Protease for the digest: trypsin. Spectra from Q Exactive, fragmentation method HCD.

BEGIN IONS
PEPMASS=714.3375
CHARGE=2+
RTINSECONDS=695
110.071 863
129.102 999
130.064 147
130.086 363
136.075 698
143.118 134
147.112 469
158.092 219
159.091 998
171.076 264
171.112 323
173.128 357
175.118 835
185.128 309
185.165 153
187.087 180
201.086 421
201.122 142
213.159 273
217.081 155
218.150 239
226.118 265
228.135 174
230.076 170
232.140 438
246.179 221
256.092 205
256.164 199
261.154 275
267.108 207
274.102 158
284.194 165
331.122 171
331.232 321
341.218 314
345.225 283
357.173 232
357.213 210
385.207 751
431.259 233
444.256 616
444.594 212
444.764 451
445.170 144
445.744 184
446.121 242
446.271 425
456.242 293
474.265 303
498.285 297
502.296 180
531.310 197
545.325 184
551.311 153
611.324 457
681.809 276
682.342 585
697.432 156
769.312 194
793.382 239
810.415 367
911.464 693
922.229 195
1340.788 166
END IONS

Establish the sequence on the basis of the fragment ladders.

For the precursor at m/z 714.3375 in charge state 2+, the neutral mass is 1426.660 Da.

With water plus a proton (19.018) as the starting point, the y ladder from the C-terminus reads:
y1 175.118: +156.100 = R
y2 232.140: +57.022 = G
y3 345.225: +113.085 = L/I
y4 474.265: +129.040 = E
y5 611.324: +137.059 = H
y7 810.415: +199.091 = a gap consistent with A + Q
y8 911.464: +101.049 = T
From the last y ion to the intact peptide (MH+): 516.20 = a gap, left open

Beginning at a proton (1.007), read the b ions from the N-terminus:
b2 217.081: +216.074 = a gap consistent with D + T, or E + S
b3 274.102: +57.021 = G
b4 331.122: +57.020 = G

The complement of y 911.464 lies 186.09 from b 331.122: W

These singly charged ions give only part of the sequence: {216.074}GGWT{199.091}HELGR. Each L may be isoleucine.

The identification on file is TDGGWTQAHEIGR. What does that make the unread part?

216.074 = TD (calculated 216.075)
199.091 = QA (calculated 199.096)
The peptide's calculated mass is 1426.659 Da.

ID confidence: 99%
Annotation:
110.071	imm(H)
158.092	y1-NH3
159.091	imm(W)
175.118	y1
217.081	b2
230.076	internal DGG
232.140	y2
256.092	b3-H2O
274.102	b3
331.122	b4
345.225	y3
456.242	y8^2+
474.265	y4
611.324	y5
793.382	y7-NH3
810.415	y7
911.464	y8